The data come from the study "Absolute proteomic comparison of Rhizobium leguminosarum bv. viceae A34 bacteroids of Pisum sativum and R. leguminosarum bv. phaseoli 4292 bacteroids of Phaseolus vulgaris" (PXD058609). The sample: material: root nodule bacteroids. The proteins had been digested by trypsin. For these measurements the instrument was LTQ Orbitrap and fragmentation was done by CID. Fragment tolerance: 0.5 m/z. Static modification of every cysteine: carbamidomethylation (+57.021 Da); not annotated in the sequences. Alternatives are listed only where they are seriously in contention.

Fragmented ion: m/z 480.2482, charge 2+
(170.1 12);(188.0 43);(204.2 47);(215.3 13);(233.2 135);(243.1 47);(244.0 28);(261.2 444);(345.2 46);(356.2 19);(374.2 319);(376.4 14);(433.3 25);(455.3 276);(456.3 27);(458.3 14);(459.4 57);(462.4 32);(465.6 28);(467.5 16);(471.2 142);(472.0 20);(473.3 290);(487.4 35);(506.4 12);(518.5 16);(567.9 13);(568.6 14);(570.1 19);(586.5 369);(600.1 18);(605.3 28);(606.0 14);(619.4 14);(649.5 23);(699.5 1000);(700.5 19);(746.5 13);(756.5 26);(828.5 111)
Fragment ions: 699.5 is y7, 261.2 is b2, 586.5 is y6, 374.2 is b3, 473.3 is y5, 455.3 is y5-H2O, 471.2 is parent-H2O++, 233.2 is a2, 828.5 is y8, 204.2 is y2, 243.1 is b2-H2O, 487.4 is b4, 756.5 is b7, 700.5 is y7 13C
Leading candidate: MEIIPGDGK, probability 99%
Modified residues: none; Molecular formula: C41H70N10O14S; Calculated monoisotopic mass: 958.4794 Da; Mass error: +2.6 ppm; Explained intensity: 85%; Backbone bonds with an ion: 5 of 8; Stretches of unproven order: P5-D7, G8-K9